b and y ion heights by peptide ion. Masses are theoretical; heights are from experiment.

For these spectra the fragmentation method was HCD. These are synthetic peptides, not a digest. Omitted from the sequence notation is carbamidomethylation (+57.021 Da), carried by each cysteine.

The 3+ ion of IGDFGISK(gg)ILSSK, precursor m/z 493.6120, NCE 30
mz 147.113 int 12 ion y1
mz 171.113 int 19 ion b2
mz 234.145 int 24 ion y2
mz 274.176 int 2 ion y5^2
mz 286.140 int 18 ion b3
mz 321.177 int 65 ion y3
mz 395.245 int 4 ion y6^2
mz 433.208 int 4 ion b4
mz 434.261 int 56 ion y4
mz 438.761 int 21 ion y7^2
mz 490.230 int 31 ion b5
mz 495.303 int 9 ion y8^2
mz 523.814 int 12 ion y9^2
mz 547.345 int 44 ion y5
mz 597.348 int 34 ion y10^2
mz 603.314 int 7 ion b6
mz 654.862 int 24 ion y11^2
mz 683.372 int 48 ion y12^2
mz 789.483 int 20 ion y6
mz 876.515 int 100 ion y7
mz 932.484 int 10 ion b8
mz 989.599 int 16 ion y8
mz 1045.568 int 9 ion b9
mz 1046.620 int 34 ion y9

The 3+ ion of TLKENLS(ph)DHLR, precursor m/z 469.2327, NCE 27
mz 175.119 int 52 ion y1
mz 213.135 int 29 ion y3^2
mz 215.139 int 81 ion b2
mz 288.203 int 40 ion y2
mz 425.262 int 63 ion y3
mz 586.320 int 27 ion b5
mz 596.280 int 100 ion y9^2

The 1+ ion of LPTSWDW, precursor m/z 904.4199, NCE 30
mz 211.144 int 42 ion b2
mz 312.192 int 38 ion b3
mz 320.124 int 40 ion y2
mz 399.224 int 39 ion b4
mz 506.203 int 17 ion y3
mz 585.303 int 31 ion b5
mz 700.330 int 100 ion b6
mz 791.336 int 94 ion y6

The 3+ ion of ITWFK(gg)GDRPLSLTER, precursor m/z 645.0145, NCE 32
mz 175.119 int 14 ion y1
mz 215.139 int 15 ion b2
mz 401.218 int 1 ion b3
mz 405.209 int 1 ion y3
mz 408.235 int 1 ion y7^2
mz 486.285 int 18 ion y8^2
mz 543.799 int 2 ion y9^2
mz 572.309 int 42 ion y10^2
mz 605.325 int 4 ion y5
mz 664.859 int 3 ion b10^2
mz 693.378 int 42 ion y11^2
mz 766.913 int 91 ion y12^2
mz 815.462 int 12 ion y7
mz 859.952 int 100 ion y13^2
mz 910.476 int 59 ion y14^2
mz 971.563 int 2 ion y8

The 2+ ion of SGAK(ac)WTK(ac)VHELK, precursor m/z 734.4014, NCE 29
mz 145.061 int 5 ion b2
mz 147.113 int 11 ion y1
mz 216.098 int 9 ion b3
mz 260.197 int 14 ion y2
mz 386.203 int 43 ion b4
mz 389.239 int 12 ion y3
mz 526.298 int 39 ion y4
mz 541.803 int 4 ion y8^2
mz 572.283 int 16 ion b5
mz 604.807 int 5 ion b10^2
mz 625.367 int 19 ion y5
mz 626.856 int 37 ion y9^2
mz 661.349 int 3 ion b11^2
mz 662.375 int 19 ion y10^2
mz 673.330 int 6 ion b6
mz 690.885 int 8 ion y11^2
mz 795.472 int 24 ion y6
mz 843.436 int 5 ion b7
mz 896.520 int 80 ion y7
mz 942.504 int 6 ion b8
mz 1079.563 int 8 ion b9
mz 1082.599 int 100 ion y8
mz 1208.606 int 9 ion b10
mz 1252.705 int 10 ion y9
mz 1321.690 int 6 ion b11

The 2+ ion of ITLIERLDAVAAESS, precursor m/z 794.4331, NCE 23
mz 106.050 int 5 ion y1
mz 193.082 int 37 ion y2
mz 215.139 int 7 ion b2
mz 322.124 int 29 ion y3
mz 328.223 int 4 ion b3
mz 393.162 int 27 ion y4
mz 441.307 int 5 ion b4
mz 464.199 int 61 ion y5
mz 513.303 int 8 ion b9^2
mz 562.837 int 23 ion b10^2
mz 563.267 int 10 ion y6
mz 570.350 int 2 ion b5
mz 598.356 int 63 ion b11^2
mz 633.874 int 62 ion b12^2
mz 687.367 int 2 ion y13^2
mz 698.396 int 78 ion b13^2
mz 726.451 int 4 ion b6
mz 741.912 int 44 ion b14^2
mz 749.331 int 2 ion y8
mz 839.535 int 8 ion b7
mz 862.415 int 2 ion y9
mz 954.562 int 15 ion b8
mz 1018.516 int 3 ion y10
mz 1025.599 int 26 ion b9
mz 1124.667 int 100 ion b10
mz 1147.559 int 6 ion y11
mz 1195.704 int 50 ion b11
mz 1260.643 int 3 ion y12
mz 1266.742 int 38 ion b12
mz 1373.727 int 2 ion y13
mz 1395.784 int 19 ion b13

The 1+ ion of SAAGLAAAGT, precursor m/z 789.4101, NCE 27
mz 230.114 int 4 ion b3
mz 287.135 int 5 ion b4
mz 319.161 int 4 ion y4
mz 390.198 int 18 ion y5
mz 400.219 int 18 ion b5
mz 471.256 int 53 ion b6
mz 503.282 int 4 ion y6
mz 542.293 int 86 ion b7
mz 560.304 int 8 ion y7
mz 613.330 int 100 ion b8
mz 631.341 int 10 ion y8
mz 670.352 int 41 ion b9